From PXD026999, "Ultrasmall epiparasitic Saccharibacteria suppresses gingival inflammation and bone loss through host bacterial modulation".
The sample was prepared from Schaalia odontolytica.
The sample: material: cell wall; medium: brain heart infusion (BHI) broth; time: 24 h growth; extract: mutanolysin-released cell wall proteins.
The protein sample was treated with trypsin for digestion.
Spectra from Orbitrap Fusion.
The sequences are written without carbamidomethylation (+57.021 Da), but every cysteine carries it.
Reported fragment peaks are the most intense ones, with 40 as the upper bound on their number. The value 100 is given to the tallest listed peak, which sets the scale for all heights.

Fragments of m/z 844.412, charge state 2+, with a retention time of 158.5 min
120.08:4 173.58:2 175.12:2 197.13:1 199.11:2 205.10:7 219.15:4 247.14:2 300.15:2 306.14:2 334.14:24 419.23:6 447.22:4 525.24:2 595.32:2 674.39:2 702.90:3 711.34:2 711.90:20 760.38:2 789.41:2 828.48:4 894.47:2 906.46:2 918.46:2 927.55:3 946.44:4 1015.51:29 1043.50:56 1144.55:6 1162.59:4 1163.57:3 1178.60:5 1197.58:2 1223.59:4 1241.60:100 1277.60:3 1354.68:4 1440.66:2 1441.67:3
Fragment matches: 175.12 (y1) | 760.38 (y6) | 946.44 (y8) | 1043.50 (y9) | 1144.55 (y10) | 1241.60 (y11) | 1354.68 (y12) | 205.10 (b2) | 334.14 (b3) | 447.22 (b4) | 1223.59 (y11-18) | 306.14 (a3) | 419.23 (a4) | 199.11 (PT internal) | 300.15 (GEI internal) | 120.08 (immonium F)
Sequence: FGEIPTPGELEDIDR (almost certain, 99%)
Matched intensity: 69%; Bond coverage: 8 of 14; Organism: Schaalia odontolytica; Residues whose order the peaks leave open: F1-G2, G8-E9, L10-D14